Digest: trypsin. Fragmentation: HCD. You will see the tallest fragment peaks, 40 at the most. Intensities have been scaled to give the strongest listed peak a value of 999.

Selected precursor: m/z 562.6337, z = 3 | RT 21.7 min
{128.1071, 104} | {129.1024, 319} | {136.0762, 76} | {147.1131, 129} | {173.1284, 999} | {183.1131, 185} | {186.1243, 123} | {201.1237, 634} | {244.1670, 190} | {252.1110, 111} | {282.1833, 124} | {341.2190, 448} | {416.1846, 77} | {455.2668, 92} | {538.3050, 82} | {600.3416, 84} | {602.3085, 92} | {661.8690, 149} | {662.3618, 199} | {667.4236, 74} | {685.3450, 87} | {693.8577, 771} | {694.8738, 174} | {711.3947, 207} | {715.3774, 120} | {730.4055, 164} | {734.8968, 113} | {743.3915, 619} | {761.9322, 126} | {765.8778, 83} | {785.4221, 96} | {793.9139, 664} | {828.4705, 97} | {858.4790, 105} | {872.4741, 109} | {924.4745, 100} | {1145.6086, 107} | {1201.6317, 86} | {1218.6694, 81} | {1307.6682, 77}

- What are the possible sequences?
  VTVGKDDIQKM[Oxidation]NPPK
ID confidence: firm, 99%

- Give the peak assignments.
  147.1131 = y1, 244.1670 = y2, 341.2190 = y3, 455.2668 = y4, 602.3085 = y5, 730.4055 = y6, 693.8577 = y12(2+), 743.3915 = y13(2+), 793.9139 = y14(2+), 201.1237 = b2, 600.3416 = b6, 129.1024 = y1-H2O, 685.3450 = y12-NH3(2+), 711.3947 = y13-CH4SO(2+), 183.1131 = b2-H2O, 282.1833 = b3-H2O, 173.1284 = a2, 186.1243 = int(GK)

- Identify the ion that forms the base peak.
  The peak at m/z 173.1284 is assigned to a2, which represents the first 2 residues (VT), charge 1+, minus CO.

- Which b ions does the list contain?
  b2 and b6.

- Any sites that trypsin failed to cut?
  The enzyme failed to cut after K5 and K10, giving a count of 2.